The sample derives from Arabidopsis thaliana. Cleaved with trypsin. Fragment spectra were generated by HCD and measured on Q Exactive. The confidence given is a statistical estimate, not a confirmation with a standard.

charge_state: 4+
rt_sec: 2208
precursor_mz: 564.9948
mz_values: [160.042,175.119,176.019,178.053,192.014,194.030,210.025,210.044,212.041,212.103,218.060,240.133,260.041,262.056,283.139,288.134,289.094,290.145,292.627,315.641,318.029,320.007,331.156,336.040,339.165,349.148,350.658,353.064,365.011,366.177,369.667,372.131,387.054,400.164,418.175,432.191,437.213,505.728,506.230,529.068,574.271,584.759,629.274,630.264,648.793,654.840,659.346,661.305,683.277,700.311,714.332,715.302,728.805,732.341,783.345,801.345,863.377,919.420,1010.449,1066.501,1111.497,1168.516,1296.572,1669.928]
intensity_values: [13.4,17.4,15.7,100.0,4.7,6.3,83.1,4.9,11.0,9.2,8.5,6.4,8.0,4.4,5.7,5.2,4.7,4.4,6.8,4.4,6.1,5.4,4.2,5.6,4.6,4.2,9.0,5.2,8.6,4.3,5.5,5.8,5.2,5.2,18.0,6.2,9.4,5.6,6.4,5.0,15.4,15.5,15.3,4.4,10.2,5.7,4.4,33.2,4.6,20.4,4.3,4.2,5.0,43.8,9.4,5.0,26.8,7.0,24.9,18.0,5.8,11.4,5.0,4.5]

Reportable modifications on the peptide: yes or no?
Yes, specifically carbamidomethylation on C3 and carbamidomethylation on C8.

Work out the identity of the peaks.
175.12 is y1+, 290.15 is y2+, 437.21 is y3+, 574.27 is y4+, 661.31 is y5+, 331.16 is y5++, 732.34 is y6+, 863.38 is y7+, 432.19 is y7++, 1010.45 is y8+, 505.73 is y8++, 1111.50 is y9+, 1168.52 is y10+, 584.76 is y10++, 1296.57 is y12+, 648.79 is y12++, 728.81 is y13++, 418.18 is b3+, 629.27 is b5+, 700.31 is b6+, 350.66 is b6++, 801.35 is b7+, 714.33 is y6-H2O+, 240.13 is b2-H2O+, 400.16 is b3-H2O+, 683.28 is b6-NH3+, 783.35 is b7-H2O+, 212.10 is internal-PN, 218.06 is internal-C[Carbamidomethyl]G, 283.14 is internal-PNA, 289.09 is internal-C[Carbamidomethyl]GA, 372.13 is internal-C[Carbamidomethyl]PN, 506.23 is y8++ iso1

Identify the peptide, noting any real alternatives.
KEC[Carbamidomethyl]PNATC[Carbamidomethyl]GAGTFMASHFDR
Confidence in the match: 0.99

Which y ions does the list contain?
y1, y2, y3, y4, y5, y6, y7, y8, y9, y10, y12 and y13.

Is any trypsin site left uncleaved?
Yes: after K1 (1 in all).

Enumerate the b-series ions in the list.
b3, b5, b6 and b7.

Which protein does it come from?
Ubiquitin-ribosomal protein eS31y fusion protein (RPS27AB, P59232), residues 119 to 138 (not unique: other genes encoding it, 1).